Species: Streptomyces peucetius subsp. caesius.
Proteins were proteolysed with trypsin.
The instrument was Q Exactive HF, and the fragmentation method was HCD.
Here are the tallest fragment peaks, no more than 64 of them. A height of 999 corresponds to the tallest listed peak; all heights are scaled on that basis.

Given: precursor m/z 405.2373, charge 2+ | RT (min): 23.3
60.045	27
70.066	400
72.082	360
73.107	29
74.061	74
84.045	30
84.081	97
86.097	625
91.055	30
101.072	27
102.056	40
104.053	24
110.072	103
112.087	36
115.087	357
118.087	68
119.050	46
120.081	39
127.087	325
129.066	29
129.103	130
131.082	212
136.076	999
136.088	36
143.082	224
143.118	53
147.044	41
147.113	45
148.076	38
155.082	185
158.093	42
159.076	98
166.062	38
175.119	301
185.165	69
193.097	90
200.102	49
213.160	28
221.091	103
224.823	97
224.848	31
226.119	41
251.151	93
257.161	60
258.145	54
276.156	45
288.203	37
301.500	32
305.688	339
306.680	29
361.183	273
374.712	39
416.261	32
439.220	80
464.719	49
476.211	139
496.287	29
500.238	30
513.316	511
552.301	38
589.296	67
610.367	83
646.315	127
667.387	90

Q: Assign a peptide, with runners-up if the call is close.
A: AAGPPQIR
Est. probability: 0.99
Other contenders: -

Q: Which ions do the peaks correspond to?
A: immonium L/I at 86.097, y4 at 513.316, immonium P at 70.066, a2 at 115.087, y5 2+ at 305.688, y1 at 175.119, b2 at 143.082, y6 at 667.387, y5 at 610.367, y4 2+ at 257.161, b3 at 200.102, y1-NH3 at 158.093, int(AGP) at 226.119, y2 at 288.203, immonium R-NH3 at 112.087, y3 at 416.261, immonium Q-NH3 at 84.045, y4-NH3 at 496.287, immonium Q at 101.072
Likely also present: YGLDGER, charge 2, m/z 405.19; its peaks: b2 at 221.091, y3 at 361.183, y4 at 476.211, y5 at 589.296, y6 at 646.315